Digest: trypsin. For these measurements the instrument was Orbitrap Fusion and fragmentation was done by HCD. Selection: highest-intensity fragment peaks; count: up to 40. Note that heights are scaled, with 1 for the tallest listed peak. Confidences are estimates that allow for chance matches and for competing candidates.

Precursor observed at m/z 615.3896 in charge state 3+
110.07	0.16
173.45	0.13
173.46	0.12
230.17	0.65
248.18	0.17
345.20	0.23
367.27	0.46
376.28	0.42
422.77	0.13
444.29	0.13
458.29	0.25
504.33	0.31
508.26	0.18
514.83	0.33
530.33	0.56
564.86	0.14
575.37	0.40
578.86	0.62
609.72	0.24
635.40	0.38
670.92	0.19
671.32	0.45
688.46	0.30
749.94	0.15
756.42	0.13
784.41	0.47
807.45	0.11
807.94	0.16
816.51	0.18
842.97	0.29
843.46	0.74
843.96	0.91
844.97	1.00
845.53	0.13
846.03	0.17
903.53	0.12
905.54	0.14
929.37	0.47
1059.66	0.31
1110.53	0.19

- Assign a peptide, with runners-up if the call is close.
  [TMT6plex]-K[TMT6plex]EQALQLAQK[TMT6plex] [99%]

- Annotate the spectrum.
  - y1, 376.28
- y2, 504.33
- y3, 575.37
- y4, 688.46
- y5, 816.51
- b3++, 422.77
- b4++, 458.29
- b5++, 514.83
- b6++, 578.86
- b7++, 635.40
- b8++, 670.92
- precursor-NH3+++, 609.72
- whole tag, 230.17
Likely co-fragmented peptide: [TMT6plex]-DYYIPNDK[TMT6plex]K[TMT6plex], 3+, precursor 615.02. Ions: b2 508.26, b3 671.32, b4 784.41, y5 1059.66, b7 1110.53